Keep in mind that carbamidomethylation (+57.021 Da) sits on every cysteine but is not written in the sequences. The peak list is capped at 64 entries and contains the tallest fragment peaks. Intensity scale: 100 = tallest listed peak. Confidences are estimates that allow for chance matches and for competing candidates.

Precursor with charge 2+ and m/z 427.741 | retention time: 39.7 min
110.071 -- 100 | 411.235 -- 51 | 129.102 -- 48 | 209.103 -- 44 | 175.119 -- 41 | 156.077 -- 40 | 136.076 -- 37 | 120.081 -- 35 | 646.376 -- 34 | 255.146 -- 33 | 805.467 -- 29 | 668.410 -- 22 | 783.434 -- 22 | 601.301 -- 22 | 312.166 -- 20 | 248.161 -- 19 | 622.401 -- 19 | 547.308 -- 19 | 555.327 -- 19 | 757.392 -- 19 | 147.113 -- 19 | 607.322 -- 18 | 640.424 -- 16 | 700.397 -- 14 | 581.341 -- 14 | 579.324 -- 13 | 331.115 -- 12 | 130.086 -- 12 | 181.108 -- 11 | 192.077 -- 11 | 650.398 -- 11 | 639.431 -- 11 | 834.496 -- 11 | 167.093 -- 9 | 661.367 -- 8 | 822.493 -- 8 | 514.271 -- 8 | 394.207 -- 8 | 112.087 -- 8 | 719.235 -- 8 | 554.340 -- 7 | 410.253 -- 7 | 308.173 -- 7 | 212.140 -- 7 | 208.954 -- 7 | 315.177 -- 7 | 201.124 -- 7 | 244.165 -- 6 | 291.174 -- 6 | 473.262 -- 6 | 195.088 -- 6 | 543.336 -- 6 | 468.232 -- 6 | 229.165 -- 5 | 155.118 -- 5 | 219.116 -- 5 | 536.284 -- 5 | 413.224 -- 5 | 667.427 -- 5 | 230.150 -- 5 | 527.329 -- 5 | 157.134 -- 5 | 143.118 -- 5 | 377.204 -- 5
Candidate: AHVGLETK
Assignment confidence: 0.99
PTMs: none
Chemical formula: C37H63N11O12
Monoisotopic mass: 853.4658 Da
Matched intensity: 37%
Bond coverage: 6 of 7
Cleavage: one end was not made by the enzyme
Fragment ions:
m/z 110.071: immonium H
m/z 129.102: y1-H2O
m/z 130.086: y1-NH3
m/z 147.113: y1
m/z 181.108: a2
m/z 209.103: b2
m/z 230.150: y2-H2O
m/z 248.161: y2
m/z 308.173: b3
m/z 315.177: y6-NH3^2+
m/z 377.204: y3
m/z 473.262: y4-NH3
m/z 547.308: y5
m/z 579.324: a6
m/z 607.322: b6
m/z 646.376: y6
m/z 783.434: y7

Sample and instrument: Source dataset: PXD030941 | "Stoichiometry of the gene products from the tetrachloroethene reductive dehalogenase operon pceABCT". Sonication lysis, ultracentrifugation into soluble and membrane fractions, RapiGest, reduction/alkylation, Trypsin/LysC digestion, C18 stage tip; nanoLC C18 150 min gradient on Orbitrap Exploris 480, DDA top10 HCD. The peptides result from digestion with trypsin. The spectra were recorded on Orbitrap Exploris 480.